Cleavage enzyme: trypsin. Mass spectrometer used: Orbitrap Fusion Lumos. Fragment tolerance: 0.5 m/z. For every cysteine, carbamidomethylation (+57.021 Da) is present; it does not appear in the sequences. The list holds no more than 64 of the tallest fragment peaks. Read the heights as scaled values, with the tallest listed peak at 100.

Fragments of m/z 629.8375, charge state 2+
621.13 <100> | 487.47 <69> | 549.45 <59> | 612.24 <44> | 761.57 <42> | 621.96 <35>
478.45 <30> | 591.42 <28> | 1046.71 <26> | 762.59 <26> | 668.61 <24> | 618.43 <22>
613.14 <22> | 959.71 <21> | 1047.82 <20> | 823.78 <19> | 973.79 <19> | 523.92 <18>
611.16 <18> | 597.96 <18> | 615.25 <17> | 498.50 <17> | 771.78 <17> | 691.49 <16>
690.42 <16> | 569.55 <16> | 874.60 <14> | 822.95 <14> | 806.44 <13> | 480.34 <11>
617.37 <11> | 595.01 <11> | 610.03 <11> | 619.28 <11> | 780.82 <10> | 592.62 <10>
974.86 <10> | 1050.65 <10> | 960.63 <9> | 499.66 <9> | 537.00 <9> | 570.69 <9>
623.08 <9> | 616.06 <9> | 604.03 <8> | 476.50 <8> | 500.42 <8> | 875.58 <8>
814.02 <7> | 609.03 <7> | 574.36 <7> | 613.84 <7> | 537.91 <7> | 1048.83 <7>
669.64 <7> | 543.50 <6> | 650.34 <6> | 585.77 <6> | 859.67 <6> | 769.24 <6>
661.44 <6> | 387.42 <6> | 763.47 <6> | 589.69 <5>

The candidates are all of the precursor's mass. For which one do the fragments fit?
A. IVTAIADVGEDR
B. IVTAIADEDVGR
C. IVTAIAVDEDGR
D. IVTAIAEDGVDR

C
Matched fragment ions of the b and y series: 8 for A, 7 for B, 10 for C and 7 for D.

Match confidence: 99%
Peak annotations: 476.50 [y4]; 498.50 [b5]; 523.92 [y10 2+]; 569.55 [b6]; 574.36 [y5-NH3]; 591.42 [y5]; 592.62 [y5 isotope]; 621.13 [precursor-H2O 2+]; 668.61 [b7]; 669.64 [b7 isotope]; 690.42 [y6]; 761.57 [y7]; 762.59 [y7 isotope]; 874.60 [y8]; 875.58 [y8 isotope]; 1046.71 [y10]; 1047.82 [y10 isotope]